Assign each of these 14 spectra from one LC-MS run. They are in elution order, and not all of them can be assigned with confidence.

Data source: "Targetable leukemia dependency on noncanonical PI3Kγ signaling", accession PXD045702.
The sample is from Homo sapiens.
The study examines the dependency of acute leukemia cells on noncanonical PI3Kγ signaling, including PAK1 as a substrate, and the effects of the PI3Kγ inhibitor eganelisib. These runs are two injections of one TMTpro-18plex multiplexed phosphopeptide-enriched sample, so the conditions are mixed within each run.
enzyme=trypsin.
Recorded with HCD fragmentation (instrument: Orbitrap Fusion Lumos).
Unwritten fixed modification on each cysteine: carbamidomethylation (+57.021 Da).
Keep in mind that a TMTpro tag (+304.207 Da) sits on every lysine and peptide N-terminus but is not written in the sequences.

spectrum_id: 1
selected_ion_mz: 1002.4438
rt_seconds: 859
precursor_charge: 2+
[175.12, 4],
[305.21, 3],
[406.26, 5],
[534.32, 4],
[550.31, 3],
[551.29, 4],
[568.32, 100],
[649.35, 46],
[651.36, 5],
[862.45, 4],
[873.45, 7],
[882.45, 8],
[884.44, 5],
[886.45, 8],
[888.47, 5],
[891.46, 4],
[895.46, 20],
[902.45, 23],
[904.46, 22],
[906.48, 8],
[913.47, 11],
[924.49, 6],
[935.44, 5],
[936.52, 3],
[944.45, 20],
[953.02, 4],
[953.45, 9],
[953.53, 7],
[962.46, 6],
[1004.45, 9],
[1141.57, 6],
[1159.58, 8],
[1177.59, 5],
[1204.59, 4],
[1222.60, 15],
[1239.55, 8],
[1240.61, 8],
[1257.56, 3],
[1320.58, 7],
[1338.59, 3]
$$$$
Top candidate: TQDPSS(+79.97)PGTT(+79.97)PPQAR
Posterior probability: 85%
Not ruled out: TQDPS(+79.97)SPGTT(+79.97)PPQAR (confidence 10%)
Fragment matches (top candidate):
568.32	y5
649.35	b3
902.45	b6-H3PO4
1004.45	y9
953.45	parent-H3PO4 2+
906.48	y9-H3PO4
406.26	b1
651.36	y6-H3PO4
551.29	y5-NH3
175.12	y1
534.32	b2
305.21	cleaved tag
1338.59	b10-H3PO4
1257.56	y12-H3PO4

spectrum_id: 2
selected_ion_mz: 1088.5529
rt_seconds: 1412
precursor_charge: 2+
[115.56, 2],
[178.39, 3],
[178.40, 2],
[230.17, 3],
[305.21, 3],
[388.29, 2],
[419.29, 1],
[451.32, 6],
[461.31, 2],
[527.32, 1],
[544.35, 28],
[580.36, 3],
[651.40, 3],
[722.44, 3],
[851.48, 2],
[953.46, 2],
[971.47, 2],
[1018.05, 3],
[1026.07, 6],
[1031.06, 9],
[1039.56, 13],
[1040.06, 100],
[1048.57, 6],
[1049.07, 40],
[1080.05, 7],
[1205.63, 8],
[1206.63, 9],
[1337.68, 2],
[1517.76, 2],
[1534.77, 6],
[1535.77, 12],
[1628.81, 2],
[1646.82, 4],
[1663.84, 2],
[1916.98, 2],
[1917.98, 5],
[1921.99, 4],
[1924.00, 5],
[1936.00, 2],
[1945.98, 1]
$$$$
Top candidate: RT(+79.97)PTMPQEEAAEK
Posterior probability: 99%
Fragment matches:
544.35	b2-H3PO4
1039.56	parent-H3PO4 2+
1206.63	y8 M+1
1205.63	y8
451.32	y1
1534.77	y11
305.21	cleaved tag
580.36	y2
651.40	y3
722.44	y4
971.47	b5
461.31	b1
953.46	b5-H2O
851.48	y5

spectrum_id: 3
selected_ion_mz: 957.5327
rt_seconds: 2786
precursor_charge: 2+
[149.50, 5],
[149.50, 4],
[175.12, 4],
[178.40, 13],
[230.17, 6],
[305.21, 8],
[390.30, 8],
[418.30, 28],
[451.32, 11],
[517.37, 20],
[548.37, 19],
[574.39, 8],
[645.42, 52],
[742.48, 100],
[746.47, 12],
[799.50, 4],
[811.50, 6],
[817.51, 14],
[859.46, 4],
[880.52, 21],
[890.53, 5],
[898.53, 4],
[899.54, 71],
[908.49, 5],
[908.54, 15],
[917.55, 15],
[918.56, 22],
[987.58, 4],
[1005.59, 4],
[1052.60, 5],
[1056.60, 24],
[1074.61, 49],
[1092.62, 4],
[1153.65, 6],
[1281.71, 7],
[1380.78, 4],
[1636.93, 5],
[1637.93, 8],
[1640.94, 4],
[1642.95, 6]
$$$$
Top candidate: LVGATATSS(+79.97)PPPK
Posterior probability: 98%
Fragment matches:
742.48	y4
645.42	b4
1074.61	b9-H3PO4
418.30	b1
918.56	b7
517.37	b2
548.37	y2
908.54	parent-H3PO4 2+
817.51	b6
746.47	b5
451.32	y1
305.21	cleaved tag
390.30	a1
574.39	b3
811.50	y5-H3PO4
1005.59	b8
799.50	b6-H2O
898.53	y6-H3PO4
987.58	b8-H2O

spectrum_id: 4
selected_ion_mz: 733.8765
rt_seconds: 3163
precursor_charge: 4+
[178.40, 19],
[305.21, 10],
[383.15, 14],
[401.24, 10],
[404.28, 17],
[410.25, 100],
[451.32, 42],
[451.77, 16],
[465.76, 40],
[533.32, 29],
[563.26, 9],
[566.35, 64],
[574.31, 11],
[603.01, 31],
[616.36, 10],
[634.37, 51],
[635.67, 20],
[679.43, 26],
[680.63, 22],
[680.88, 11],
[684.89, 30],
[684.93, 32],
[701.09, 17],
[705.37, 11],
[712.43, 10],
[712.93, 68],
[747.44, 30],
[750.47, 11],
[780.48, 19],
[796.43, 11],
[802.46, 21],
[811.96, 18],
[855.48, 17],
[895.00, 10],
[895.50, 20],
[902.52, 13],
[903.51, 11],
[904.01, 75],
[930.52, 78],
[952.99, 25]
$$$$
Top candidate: VETVS(+79.97)QPSES(+79.97)PKDTIDK
Posterior probability: 98%
Fragment matches:
930.52	b6-H3PO4
904.01	y11-H3PO4 2+
712.93	y7 2+
566.35	y2
634.37	b3
451.32	y1
747.44	y8-H3PO4 2+
533.32	b2
679.43	y3
952.99	y11 2+
802.46	b5-H3PO4
895.50	y5
635.67	y11 3+
780.48	y4
811.96	y9-H3PO4 2+
404.28	b1
855.48	y10-H3PO4 2+
796.43	y8 2+
305.21	cleaved tag
616.36	b3-H2O

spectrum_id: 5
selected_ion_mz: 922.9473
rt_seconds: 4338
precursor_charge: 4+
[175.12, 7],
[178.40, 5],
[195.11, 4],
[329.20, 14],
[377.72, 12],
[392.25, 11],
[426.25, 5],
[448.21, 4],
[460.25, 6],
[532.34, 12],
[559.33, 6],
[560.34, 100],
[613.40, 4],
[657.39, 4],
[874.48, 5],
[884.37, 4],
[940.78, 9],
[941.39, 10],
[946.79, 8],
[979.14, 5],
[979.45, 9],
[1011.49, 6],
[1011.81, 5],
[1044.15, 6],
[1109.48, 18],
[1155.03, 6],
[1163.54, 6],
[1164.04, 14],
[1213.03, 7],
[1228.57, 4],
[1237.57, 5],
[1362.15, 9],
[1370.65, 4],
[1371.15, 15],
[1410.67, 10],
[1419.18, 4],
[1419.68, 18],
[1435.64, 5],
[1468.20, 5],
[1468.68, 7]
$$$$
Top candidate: SPAPPPPAVFPAARPEPGDGLSS(+79.97)PAGGSYETGDR
Posterior probability: 75%
Not ruled out: SPAPPPPAVFPAARPEPGDGLS(+79.97)SPAGGSYETGDR (confidence 10%)
Fragment matches (top candidate):
560.34	b3
1109.48	y11
1164.04	y24-H3PO4 2+ M+1
532.34	a3
392.25	b1
941.39	y9
175.12	y1
1163.54	y24-H3PO4 2+
460.25	internal-PAPPP
1435.64	y15-H3PO4
448.21	y4
1419.18	y29-H3PO4 2+
195.11	internal-PP
884.37	y8
657.39	b4
1370.65	y28-H3PO4 2+

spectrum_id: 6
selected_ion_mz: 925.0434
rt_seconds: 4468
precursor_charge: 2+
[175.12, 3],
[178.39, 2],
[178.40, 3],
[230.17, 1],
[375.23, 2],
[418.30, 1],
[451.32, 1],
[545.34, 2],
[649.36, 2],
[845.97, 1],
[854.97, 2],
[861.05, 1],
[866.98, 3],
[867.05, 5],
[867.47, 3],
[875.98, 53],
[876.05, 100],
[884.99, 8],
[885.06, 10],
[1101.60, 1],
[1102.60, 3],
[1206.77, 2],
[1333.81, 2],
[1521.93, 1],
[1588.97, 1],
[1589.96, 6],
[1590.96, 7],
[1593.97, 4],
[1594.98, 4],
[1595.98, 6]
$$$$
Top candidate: LSSKLS(+79.97)AVSLR
Posterior probability: 30%
Not ruled out: LSS(+79.97)KLSAVSLR (confidence 30%); LS(+79.97)SKLSAVSLR (confidence 30%)
Fragment matches (top candidate):
876.05	parent-H3PO4 2+
175.12	y1
1333.81	y10-H3PO4
545.34	y5
1206.77	b6-H3PO4
375.23	y3
418.30	b1

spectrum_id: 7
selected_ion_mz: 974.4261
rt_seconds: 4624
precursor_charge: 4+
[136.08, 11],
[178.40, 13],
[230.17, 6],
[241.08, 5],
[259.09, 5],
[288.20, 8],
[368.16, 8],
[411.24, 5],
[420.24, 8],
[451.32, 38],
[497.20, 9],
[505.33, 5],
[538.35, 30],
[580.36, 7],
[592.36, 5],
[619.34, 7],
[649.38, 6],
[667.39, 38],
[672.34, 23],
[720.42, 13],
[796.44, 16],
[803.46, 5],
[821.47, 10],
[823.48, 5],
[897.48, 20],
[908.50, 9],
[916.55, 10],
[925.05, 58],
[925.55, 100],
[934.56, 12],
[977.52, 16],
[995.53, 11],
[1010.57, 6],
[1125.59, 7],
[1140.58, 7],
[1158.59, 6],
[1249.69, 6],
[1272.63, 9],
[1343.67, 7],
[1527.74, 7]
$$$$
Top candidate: SLSQTSSYNASMADS(+79.97)PGEES(+79.97)FEDLTEESK
Posterior probability: 50%
Not ruled out: SLSQTSSYNAS(+79.97)MADS(+79.97)PGEESFEDLTEESK (confidence 40%); SLSQTSSYNAS(+79.97)MADSPGEES(+79.97)FEDLTEESK (confidence 10%)
Fragment matches (top candidate):
451.32	y1
667.39	y3
538.35	y2
897.48	y5
796.44	y4
977.52	b7-H2O
720.42	b4
995.53	b7
136.08	immonium Y
821.47	b5
1272.63	b9
908.50	b6
1343.67	b10
1140.58	b8-H2O
1125.59	y7
649.38	y3-H2O
1158.59	b8
1010.57	y6
803.46	b5-H2O
241.08	internal-EE-H2O
259.09	internal-EE
505.33	b2
592.36	b3

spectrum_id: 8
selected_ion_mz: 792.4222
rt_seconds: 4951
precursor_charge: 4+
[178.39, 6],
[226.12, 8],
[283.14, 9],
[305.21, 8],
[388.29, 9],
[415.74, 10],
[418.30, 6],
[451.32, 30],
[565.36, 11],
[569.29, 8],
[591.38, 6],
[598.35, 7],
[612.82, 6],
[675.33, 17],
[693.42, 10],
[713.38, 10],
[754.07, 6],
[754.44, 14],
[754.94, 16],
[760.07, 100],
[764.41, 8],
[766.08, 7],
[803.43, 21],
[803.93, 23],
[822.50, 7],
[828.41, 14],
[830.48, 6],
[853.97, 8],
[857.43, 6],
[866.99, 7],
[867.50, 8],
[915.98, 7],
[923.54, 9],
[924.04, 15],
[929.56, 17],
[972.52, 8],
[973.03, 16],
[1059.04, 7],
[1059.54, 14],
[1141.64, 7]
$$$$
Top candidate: QNSTS(+79.97)LTGKPGALPANLDDM(+15.99)K
Posterior probability: 35%
Not ruled out: QNS(+79.97)TSLTGKPGALPANLDDM(+15.99)K (confidence 25%); QNST(+79.97)SLTGKPGALPANLDDM(+15.99)K (confidence 15%); QNSTSLT(+79.97)GKPGALPANLDDM(+15.99)K (confidence 15%)
Fragment matches (top candidate):
451.32	y1
803.93	b9 2+ M+1
803.43	b9 2+
973.03	b13 2+ M+1
754.94	b9-H3PO4 2+ M+1
924.04	b13-H3PO4 2+ M+1
828.41	y4
754.44	b9-H3PO4 2+
713.38	y3
283.14	internal-PAN
923.54	b13-H3PO4 2+
764.41	y4-CH4SO
226.12	internal-PGA
972.52	b13 2+
305.21	cleaved tag
867.50	b12-H3PO4 2+ M+1
598.35	y2
915.98	b12 2+
866.99	b12-H3PO4 2+
591.38	internal-TGK

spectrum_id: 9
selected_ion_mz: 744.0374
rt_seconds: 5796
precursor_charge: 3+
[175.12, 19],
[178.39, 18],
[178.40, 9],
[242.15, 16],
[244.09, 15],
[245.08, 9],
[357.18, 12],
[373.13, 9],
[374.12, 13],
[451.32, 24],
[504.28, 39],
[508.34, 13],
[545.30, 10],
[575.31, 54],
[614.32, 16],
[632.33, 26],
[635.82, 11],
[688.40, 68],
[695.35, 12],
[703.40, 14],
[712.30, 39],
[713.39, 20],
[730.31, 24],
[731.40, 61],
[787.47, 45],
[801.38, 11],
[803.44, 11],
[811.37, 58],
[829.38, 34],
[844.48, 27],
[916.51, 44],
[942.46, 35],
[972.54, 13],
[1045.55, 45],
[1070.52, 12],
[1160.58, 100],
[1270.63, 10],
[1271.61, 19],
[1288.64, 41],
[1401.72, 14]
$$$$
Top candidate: GGS(+79.97)GSVLQDEEVLASLER
Posterior probability: 99%
Fragment matches:
1160.58	y10
688.40	y6
731.40	b6-H3PO4
811.37	b6-H2O
575.31	y5
1045.55	y9
787.47	y7
916.51	y8
1288.64	y11
712.30	b5-H2O
504.28	y4
942.46	b7
829.38	b6
844.48	b7-H3PO4
632.33	b5-H3PO4
730.31	b5
175.12	y1
1271.61	y11-NH3
242.15	internal-LQ
244.09	internal-QD
1401.72	y12
972.54	b8-H3PO4
374.12	internal-DEE
357.18	internal-LQD
1070.52	b8
801.38	a6
635.82	y11-H2O 2+
545.30	b4-H3PO4
1270.63	y11-H2O
373.13	internal-QDE
245.08	internal-DE

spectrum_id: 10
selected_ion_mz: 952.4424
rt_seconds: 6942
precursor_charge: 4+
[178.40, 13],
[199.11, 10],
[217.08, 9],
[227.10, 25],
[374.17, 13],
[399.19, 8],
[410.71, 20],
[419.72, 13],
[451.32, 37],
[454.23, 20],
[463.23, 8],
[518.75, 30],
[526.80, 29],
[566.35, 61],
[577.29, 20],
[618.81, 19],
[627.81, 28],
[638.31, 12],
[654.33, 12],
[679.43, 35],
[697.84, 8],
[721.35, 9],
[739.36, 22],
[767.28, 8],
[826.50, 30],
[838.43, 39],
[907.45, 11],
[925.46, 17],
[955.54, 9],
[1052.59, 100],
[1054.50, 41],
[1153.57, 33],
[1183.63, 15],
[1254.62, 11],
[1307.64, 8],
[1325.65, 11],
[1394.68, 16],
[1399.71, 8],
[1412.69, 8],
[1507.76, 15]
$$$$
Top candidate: DSMTVSEVTASISS(+79.97)PSEEDASEMPEFLDK
Posterior probability: 55%
Not ruled out: DSMTVSEVTAS(+79.97)ISSPSEEDASEMPEFLDK (confidence 15%); DSMTVSEVTASISSPS(+79.97)EEDASEMPEFLDK (confidence 10%); DSMTVSEVTASIS(+79.97)SPSEEDASEMPEFLDK (confidence 10%)
Fragment matches (top candidate):
1052.59	y6
566.35	y2
1054.50	b7
838.43	b5
451.32	y1
679.43	y3
1153.57	b8
826.50	y4
526.80	y6 2+
227.10	internal-PE
739.36	b4
925.46	b6
1394.68	b11-H2O
1183.63	y7
1507.76	b12-H2O
374.17	internal-PEF
638.31	b3
1325.65	b10
907.45	b6-H2O
1254.62	b9
199.11	internal-PE-CO
955.54	y5
721.35	b4-H2O
217.08	internal-SE
1399.71	y9
1412.69	b11
1307.64	b10-H2O

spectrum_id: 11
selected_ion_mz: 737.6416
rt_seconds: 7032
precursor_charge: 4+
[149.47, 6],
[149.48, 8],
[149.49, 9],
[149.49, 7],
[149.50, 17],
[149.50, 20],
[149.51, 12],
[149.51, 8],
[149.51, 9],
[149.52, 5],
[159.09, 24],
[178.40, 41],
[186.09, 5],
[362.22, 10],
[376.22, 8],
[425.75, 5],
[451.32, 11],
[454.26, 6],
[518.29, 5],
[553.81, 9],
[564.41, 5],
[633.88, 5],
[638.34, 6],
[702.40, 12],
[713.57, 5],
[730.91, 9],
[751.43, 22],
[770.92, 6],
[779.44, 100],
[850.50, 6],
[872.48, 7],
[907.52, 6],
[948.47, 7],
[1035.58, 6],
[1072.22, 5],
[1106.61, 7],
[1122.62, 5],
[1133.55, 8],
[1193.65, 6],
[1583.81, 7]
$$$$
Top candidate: TYS(+79.97)LVGQAWPGPLADMAPTRK
Posterior probability: 60%
Not ruled out: T(+79.97)YSLVGQAWPGPLADMAPTRK (confidence 40%)
Fragment matches (top candidate):
779.44	y12 2+
159.09	immonium W
751.43	b4-H3PO4
702.40	y10 2+
451.32	y1
553.81	y18 4+
730.91	y11 2+
1133.55	b7
872.48	y13 2+
1106.61	y18 2+
948.47	b5
1035.58	b7-H3PO4
770.92	y12-NH3 2+
638.34	b3-H3PO4
850.50	b5-H3PO4
907.52	b6-H3PO4
1193.65	y8
186.09	internal-GQ
1122.62	y7

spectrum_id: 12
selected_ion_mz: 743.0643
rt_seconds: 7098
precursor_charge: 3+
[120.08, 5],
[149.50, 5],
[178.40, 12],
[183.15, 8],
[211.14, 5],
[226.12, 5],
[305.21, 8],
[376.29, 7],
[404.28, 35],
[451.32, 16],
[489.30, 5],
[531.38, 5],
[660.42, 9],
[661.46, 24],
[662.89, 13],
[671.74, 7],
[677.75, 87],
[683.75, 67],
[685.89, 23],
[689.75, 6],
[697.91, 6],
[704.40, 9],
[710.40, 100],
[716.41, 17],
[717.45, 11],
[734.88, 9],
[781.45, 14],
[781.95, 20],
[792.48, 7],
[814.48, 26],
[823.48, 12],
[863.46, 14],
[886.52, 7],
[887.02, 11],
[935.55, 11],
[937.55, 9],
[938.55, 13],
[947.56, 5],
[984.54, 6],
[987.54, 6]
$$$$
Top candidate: VPS(+79.97)VESLFRS(+79.97)PIK
Posterior probability: 45%
Not ruled out: VPSVES(+79.97)LFRS(+79.97)PIK (confidence 40%); VPS(+79.97)VES(+79.97)LFRSPIK (confidence 10%)
Fragment matches (top candidate):
710.40	parent-H3PO4 3+
404.28	b1
661.46	y3
451.32	y1
863.46	y12-H3PO4 2+
734.88	b10-H3PO4 2+
305.21	cleaved tag
376.29	a1
120.08	immonium F

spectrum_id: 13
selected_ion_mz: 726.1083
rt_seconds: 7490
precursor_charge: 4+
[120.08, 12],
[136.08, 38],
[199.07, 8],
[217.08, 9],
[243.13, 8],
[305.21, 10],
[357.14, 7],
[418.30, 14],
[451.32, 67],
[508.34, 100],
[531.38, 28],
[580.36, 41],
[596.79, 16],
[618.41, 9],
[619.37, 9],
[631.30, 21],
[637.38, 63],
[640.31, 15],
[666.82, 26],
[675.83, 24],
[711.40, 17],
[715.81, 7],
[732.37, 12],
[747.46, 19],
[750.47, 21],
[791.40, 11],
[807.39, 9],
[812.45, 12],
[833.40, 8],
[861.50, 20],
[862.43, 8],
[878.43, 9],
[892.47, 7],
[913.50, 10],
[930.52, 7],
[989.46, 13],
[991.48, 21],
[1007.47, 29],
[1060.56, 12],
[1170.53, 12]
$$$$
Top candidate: IISENS(+79.97)M(+15.99)DSAISDATSELEGK
Posterior probability: 80%
Not ruled out: IISENSM(+15.99)DS(+79.97)AISDATSELEGK (confidence 5%)
Fragment matches (top candidate):
508.34	y2
451.32	y1
637.38	y3
531.38	b2
750.47	y4
861.50	b5
747.46	b4
418.30	b1
305.21	cleaved tag
618.41	b3
619.37	y3-H2O
217.08	internal-SE
243.13	internal-EL
199.07	internal-SE-H2O
930.52	b6-H3PO4

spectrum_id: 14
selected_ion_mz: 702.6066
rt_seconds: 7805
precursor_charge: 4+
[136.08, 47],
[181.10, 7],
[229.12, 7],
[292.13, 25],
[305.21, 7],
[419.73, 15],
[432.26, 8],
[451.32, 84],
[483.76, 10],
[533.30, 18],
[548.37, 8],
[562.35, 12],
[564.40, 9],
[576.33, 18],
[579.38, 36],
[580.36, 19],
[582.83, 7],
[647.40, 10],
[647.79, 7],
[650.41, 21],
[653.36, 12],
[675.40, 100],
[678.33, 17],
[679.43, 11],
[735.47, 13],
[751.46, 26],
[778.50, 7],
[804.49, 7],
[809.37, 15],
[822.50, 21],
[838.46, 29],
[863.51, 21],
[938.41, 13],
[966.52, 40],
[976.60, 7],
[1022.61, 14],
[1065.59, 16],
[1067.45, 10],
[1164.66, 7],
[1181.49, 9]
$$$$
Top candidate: EDEMEENLTQVGS(+79.97)ILGNLK
Posterior probability: 65%
Not ruled out: EDEMEENLT(+79.97)QVGSILGNLK (confidence 25%)
Fragment matches (top candidate):
451.32	y1
678.33	b3
809.37	b4
735.47	y4
938.41	b5
1067.45	b6
1181.49	b7
564.40	y2
305.21	cleaved tag